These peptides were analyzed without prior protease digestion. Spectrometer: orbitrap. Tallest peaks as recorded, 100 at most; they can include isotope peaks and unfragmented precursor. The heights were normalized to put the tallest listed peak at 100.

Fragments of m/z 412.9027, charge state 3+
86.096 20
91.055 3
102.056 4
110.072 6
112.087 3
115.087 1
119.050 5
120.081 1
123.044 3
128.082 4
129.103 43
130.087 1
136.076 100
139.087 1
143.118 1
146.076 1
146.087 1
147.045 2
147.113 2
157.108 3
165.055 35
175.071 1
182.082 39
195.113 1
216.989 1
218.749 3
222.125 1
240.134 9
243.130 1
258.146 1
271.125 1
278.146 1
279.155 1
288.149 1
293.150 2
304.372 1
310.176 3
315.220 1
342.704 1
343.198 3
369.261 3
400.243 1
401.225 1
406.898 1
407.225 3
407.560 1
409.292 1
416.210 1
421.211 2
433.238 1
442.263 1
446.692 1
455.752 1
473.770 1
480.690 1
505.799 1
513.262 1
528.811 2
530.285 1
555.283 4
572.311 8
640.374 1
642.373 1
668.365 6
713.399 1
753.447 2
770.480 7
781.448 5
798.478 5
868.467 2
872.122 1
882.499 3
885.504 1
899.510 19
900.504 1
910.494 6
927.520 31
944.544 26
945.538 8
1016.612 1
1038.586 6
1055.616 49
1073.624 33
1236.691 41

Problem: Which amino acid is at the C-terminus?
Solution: Tyrosine, i.e. Y.

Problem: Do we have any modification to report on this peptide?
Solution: No, nothing to report.

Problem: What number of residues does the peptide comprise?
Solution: 9 amino acid residues.

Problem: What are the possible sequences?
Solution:
#1 RMQRLIEKY, probability 0.99

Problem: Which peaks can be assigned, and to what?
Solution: 86.10 is Imm-L/I | 102.06 is Imm-E | 112.09 is Imm-R-NH3 | 136.08 is Imm-Y | 182.08 is y(1)+ | 240.13 is int(EK-H2O) | 258.15 is int(EK) | 271.13 is b(2)-NH3+ | 278.15 is b(4)-NH3++ | 288.15 is b(2)+ | 293.15 is y(2)-NH3+ | 310.18 is y(2)+ | 343.20 is b(5)++ | 406.90 is parent-H2O+++ | 407.23 is parent-NH3+++ | 407.56 is parent-NH3+++ iso1 | 416.21 is b(3)+ | 421.21 is y(3)-H2O+ | 455.75 is b(7)-NH3++ | 555.28 is b(4)-NH3+ | 572.31 is b(4)+ | 668.37 is b(5)-NH3+ | 770.48 is a(6)+ | 781.45 is b(6)-NH3+ | 798.48 is b(6)+ | 910.49 is b(7)-NH3+ | 927.52 is b(7)+ | 1038.59 is b(8)-NH3+ | 1055.62 is b(8)+ | 1236.69 is parent+

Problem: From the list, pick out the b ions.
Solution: b2, b3, b4, b5, b6, b7 and b8.

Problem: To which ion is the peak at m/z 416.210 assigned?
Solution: Peak at m/z 416.210, assigned b(3)+: the first 3 residues (RMQ), charge 1+.